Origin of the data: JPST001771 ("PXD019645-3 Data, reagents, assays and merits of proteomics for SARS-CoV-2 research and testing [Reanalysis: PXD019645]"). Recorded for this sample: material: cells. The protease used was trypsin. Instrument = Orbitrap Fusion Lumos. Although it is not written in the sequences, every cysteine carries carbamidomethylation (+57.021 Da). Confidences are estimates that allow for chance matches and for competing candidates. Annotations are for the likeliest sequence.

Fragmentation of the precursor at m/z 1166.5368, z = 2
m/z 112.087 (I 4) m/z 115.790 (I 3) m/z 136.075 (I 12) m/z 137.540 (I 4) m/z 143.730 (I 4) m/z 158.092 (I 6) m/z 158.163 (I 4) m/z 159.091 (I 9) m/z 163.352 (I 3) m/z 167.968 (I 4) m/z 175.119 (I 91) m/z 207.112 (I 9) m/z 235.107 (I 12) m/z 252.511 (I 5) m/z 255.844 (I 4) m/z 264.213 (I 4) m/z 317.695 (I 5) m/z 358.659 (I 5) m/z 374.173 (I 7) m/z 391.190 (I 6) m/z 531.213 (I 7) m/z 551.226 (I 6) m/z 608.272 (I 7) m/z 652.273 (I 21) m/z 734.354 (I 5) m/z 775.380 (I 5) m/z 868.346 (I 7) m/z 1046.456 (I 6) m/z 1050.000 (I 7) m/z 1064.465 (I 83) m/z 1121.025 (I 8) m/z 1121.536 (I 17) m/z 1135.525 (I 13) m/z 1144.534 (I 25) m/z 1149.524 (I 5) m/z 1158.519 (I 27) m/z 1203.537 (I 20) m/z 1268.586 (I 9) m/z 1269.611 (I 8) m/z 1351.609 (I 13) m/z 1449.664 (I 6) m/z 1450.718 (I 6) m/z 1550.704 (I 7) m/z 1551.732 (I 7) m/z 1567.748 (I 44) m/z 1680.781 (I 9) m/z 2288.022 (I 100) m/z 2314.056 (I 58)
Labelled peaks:
y1+ 175.119
y3+ 391.190
y4+ 551.226
y5+ 652.273
y7+ 868.346
y9+ 1064.465
y13+ 1567.748
b2+ 235.107
b11+ 1268.586
b14+ 1551.732
b15+ 1680.781
y1-NH3+ 158.092
y3-NH3+ 374.173
y9-H2O+ 1046.456
y10-NH3+ 1203.537
y12-NH3+ 1449.664
y13-NH3+ 1550.704
y13-H2O++ 775.380
a2+ 207.112
imm R-NH3 112.087
imm Y 136.075
imm W 159.091
Leading candidate: YATGGWETVFRPVSETCTDR, probability 0.90
Modified residues: only the fixed ones
Precursor mass error: +0.0 ppm
Explained intensity: 52%
Observed mass: 2331.059 Da